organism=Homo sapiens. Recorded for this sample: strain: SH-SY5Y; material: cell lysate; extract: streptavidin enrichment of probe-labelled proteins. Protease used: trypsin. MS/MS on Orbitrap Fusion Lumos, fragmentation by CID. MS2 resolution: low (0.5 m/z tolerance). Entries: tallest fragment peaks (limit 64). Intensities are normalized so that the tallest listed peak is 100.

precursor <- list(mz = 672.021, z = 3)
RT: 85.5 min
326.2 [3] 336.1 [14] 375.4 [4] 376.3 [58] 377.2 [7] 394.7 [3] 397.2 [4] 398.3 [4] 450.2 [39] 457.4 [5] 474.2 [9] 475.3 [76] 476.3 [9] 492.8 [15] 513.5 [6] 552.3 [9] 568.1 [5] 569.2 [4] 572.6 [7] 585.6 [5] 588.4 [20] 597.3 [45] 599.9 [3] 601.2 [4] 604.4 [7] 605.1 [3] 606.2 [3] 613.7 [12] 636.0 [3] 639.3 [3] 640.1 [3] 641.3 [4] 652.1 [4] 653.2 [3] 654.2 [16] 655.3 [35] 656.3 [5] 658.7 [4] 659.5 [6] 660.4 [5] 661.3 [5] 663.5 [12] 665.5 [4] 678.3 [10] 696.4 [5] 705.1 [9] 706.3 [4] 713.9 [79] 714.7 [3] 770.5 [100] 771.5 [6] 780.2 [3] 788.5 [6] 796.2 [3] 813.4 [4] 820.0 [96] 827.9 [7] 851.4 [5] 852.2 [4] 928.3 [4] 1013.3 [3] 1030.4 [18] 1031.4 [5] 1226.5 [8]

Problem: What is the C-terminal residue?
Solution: K (lysine).

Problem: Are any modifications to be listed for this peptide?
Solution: Yes. On the peptide: carbamidomethylation on C9 and a TMT 6/10/11-plex tag on K16.

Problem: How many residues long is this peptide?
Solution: The peptide has 16 residues.

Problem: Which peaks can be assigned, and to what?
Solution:
m/z 376.3: y1 +K[+229.1629]
m/z 475.3: y2 +V
m/z 588.4: y3 +L
m/z 659.5: y4 +A
m/z 788.5: y5 +E
m/z 394.7: y5²⁺
m/z 492.8: y7²⁺ +PV
m/z 813.4: b7
m/z 1030.4: b9 +GC[+57.0215]
m/z 1226.5: b11 +PV
m/z 613.7: b11²⁺
m/z 678.3: b12²⁺ +E
m/z 713.9: b13²⁺ +A
m/z 770.5: b14²⁺ +L
m/z 820.0: b15²⁺ +V
m/z 552.3: b5-H2O
m/z 1013.3: b9-NH3
m/z 377.2: y1 isotope
m/z 476.3: y2 isotope
m/z 1031.4: b9 isotope

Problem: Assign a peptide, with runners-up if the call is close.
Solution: VQVQDNEGC[+57.0215]PVEALVK[+229.1629]
Probability correct: 0.99

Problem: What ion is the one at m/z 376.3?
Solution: m/z 376.3, ion y1, the last residue (K), charge 1+.

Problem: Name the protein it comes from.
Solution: Filamin-A (FLNA, P21333), residues 709 to 724.